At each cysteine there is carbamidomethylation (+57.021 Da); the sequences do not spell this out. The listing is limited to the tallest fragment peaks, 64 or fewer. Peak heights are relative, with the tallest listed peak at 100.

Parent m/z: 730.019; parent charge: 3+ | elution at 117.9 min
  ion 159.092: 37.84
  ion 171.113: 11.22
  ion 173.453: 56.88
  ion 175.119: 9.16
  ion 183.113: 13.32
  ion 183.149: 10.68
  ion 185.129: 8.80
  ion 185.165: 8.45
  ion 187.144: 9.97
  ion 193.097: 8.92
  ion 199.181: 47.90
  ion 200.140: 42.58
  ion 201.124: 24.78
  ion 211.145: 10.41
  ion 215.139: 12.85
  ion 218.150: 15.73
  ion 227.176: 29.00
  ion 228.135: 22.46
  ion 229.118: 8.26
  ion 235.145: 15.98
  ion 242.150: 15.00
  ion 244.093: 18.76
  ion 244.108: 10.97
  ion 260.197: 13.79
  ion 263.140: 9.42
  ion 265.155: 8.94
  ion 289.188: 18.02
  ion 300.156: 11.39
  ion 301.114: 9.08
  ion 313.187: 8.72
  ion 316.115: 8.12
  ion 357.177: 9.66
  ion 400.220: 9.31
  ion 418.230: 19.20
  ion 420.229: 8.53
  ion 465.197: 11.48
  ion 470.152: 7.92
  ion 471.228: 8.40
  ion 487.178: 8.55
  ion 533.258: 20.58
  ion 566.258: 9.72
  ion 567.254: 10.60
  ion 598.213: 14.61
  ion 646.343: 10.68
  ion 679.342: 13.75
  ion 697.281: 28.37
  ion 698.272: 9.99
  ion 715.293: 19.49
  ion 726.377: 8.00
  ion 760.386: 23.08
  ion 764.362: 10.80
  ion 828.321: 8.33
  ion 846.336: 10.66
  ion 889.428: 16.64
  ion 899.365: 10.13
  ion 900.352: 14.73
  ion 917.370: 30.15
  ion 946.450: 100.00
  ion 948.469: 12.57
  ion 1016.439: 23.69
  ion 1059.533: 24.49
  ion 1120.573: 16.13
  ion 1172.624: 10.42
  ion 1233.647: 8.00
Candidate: ENN[Deamidated]EQVMAVLIGENLDEAAK (prob. 75%) / ENNEQ[Deamidated]VMAVLIGENLDEAAK (prob. 15%) / EN[Deamidated]NEQVMAVLIGENLDEAAK (prob. 10%)
Annotation (top candidate):
  ion 159.092: 37.84 <unassigned>
  ion 171.113: 11.22 <int AV>
  ion 173.453: 56.88 <unassigned>
  ion 175.119: 9.16 <unassigned>
  ion 183.113: 13.32 <unassigned>
  ion 183.149: 10.68 <unassigned>
  ion 185.129: 8.80 <unassigned>
  ion 185.165: 8.45 <unassigned>
  ion 187.144: 9.97 <unassigned>
  ion 193.097: 8.92 <unassigned>
  ion 199.181: 47.90 <int LI-CO>
  ion 200.140: 42.58 <y2-H2O>
  ion 201.124: 24.78 <y2-NH3>
  ion 211.145: 10.41 <unassigned>
  ion 215.139: 12.85 <unassigned>
  ion 218.150: 15.73 <y2>
  ion 227.176: 29.00 <int LI>
  ion 228.135: 22.46 <int QV>
  ion 229.118: 8.26 <int LD>
  ion 235.145: 15.98 <unassigned>
  ion 242.150: 15.00 <unassigned>
  ion 244.093: 18.76 <b2>
  ion 244.108: 10.97 <unassigned>
  ion 260.197: 13.79 <unassigned>
  ion 263.140: 9.42 <unassigned>
  ion 265.155: 8.94 <unassigned>
  ion 289.188: 18.02 <y3>
  ion 300.156: 11.39 <int IGE>
  ion 301.114: 9.08 <int GEN>
  ion 313.187: 8.72 <unassigned>
  ion 316.115: 8.12 <int DEA>
  ion 357.177: 9.66 <int EQV>
  ion 400.220: 9.31 <y4-H2O>
  ion 418.230: 19.20 <y4>
  ion 420.229: 8.53 <unassigned>
  ion 465.197: 11.48 <unassigned>
  ion 470.152: 7.92 <b4-H2O>
  ion 471.228: 8.40 <unassigned>
  ion 487.178: 8.55 <int NN[Deamidated]EQ>
  ion 533.258: 20.58 <y5>
  ion 566.258: 9.72 <unassigned>
  ion 567.254: 10.60 <unassigned>
  ion 598.213: 14.61 <b5-H2O>
  ion 646.343: 10.68 <y6>
  ion 679.342: 13.75 <unassigned>
  ion 697.281: 28.37 <b6-H2O>
  ion 698.272: 9.99 <unassigned>
  ion 715.293: 19.49 <b6>
  ion 726.377: 8.00 <unassigned>
  ion 760.386: 23.08 <y7>
  ion 764.362: 10.80 <unassigned>
  ion 828.321: 8.33 <b7-H2O>
  ion 846.336: 10.66 <b7>
  ion 889.428: 16.64 <y8>
  ion 899.365: 10.13 <b8-H2O>
  ion 900.352: 14.73 <unassigned>
  ion 917.370: 30.15 <b8>
  ion 946.450: 100.00 <y9>
  ion 948.469: 12.57 <unassigned>
  ion 1016.439: 23.69 <b9>
  ion 1059.533: 24.49 <y10>
  ion 1120.573: 16.13 <unassigned>
  ion 1172.624: 10.42 <y11>
  ion 1233.647: 8.00 <unassigned>

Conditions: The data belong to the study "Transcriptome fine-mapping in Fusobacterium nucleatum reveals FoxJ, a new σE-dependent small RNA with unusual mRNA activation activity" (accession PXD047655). Origin (species): Fusobacterium nucleatum subsp. nucleatum ATCC 23726. The digestion used trypsin. Tandem mass spectra were obtained on Orbitrap Fusion by means of HCD fragmentation.